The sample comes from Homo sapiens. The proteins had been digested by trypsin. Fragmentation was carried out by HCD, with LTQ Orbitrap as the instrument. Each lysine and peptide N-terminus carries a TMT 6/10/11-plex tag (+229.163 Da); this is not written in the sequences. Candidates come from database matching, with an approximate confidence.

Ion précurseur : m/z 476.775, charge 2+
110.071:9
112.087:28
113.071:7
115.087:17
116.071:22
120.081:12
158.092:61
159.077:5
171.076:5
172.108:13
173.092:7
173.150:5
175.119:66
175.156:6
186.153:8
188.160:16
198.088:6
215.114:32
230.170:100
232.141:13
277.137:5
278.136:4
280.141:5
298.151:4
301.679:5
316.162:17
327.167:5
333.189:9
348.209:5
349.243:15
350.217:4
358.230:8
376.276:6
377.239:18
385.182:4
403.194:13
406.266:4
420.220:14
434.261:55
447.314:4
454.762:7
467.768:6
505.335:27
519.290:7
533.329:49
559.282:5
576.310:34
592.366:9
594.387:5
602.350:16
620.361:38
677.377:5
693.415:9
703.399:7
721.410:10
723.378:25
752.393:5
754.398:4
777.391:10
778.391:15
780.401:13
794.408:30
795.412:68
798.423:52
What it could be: {"FGVSTGR": "99%"}
Formula: C39[13C]4H70N11[15N]O12 | Theoretical neutral mass: 951.5341 Da | Backbone bonds with an ion: 6 of 6 | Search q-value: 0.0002 | Protein: Neuroblast differentiation-associated protein AHNAK (AHNAK, Q09666) | Location: 314-320 | Protein's organism: Homo sapiens | Measured neutral mass: 951.535 Da | Stretches of unproven order: none
Labelled peaks:
- cleaved tag, 230.170
- y(1), 175.119
- y(1)-17, 158.092
- b(2), 434.261
- b(3), 533.329
- b(4), 620.361
- y(6), 576.310
- y(2)-17, 215.114
- imm R-17, 112.087
- a(3), 505.335
- b(1), 377.239
- y(3)-17, 316.162
- b(4)-18, 602.350
- a(1), 349.243
- y(4), 420.220
- y(4)-17, 403.194
- y(2), 232.141
- imm F, 120.081
- b(5), 721.410
- a(5), 693.415
- a(4), 592.366
- y(3), 333.189
- b(5)-18, 703.399
- y(5), 519.290
- precursor-18^2, 467.768
- y(6)-17, 559.282
- internal TG, 159.077
- a(2), 406.266